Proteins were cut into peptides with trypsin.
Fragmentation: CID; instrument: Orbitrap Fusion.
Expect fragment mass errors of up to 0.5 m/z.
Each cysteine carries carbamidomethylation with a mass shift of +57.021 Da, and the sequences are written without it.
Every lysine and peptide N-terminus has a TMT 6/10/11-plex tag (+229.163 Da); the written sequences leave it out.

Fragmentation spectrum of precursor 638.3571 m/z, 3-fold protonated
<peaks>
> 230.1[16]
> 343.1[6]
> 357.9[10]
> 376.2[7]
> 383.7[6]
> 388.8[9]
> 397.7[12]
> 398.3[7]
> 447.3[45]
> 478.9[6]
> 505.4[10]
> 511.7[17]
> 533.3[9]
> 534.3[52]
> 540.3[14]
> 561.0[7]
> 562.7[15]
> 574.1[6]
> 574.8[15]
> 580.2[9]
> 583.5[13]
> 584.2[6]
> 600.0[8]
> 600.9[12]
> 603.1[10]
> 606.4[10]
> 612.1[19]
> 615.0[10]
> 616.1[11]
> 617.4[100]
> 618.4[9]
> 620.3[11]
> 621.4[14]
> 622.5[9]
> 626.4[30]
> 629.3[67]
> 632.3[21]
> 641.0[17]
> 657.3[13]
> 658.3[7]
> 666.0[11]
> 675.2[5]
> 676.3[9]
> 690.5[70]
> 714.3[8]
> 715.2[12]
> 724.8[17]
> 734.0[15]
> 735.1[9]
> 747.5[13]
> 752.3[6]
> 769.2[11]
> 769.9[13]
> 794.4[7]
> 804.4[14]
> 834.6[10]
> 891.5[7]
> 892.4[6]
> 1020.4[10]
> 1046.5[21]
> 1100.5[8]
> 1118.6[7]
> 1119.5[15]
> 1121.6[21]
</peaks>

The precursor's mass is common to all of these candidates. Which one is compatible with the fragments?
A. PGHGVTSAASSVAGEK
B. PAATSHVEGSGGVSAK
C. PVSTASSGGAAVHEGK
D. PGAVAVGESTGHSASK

Select B (PAATSHVEGSGGVSAK). Matched b and y ions stand at 7 for A, 21 for B, 5 for C and 6 for D.

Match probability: 0.99
Fragment matches: 376.2: y1, 397.7: b6(2+), 398.3: b2, 447.3: y2, 511.7: b8(2+), 534.3: y3, 540.3: b9(2+), 574.8: b10-18(2+), 612.1: b11(2+), 629.3: y11(2+), 641.0: b12(2+), 657.3: b5, 658.3: b5 isotope, 690.5: y5 or b13(2+), 724.8: b14-18(2+), 734.0: b14(2+), 747.5: y6, 769.9: b15(2+), 794.4: b6, 834.6: y7, 891.5: y8, 1119.5: y10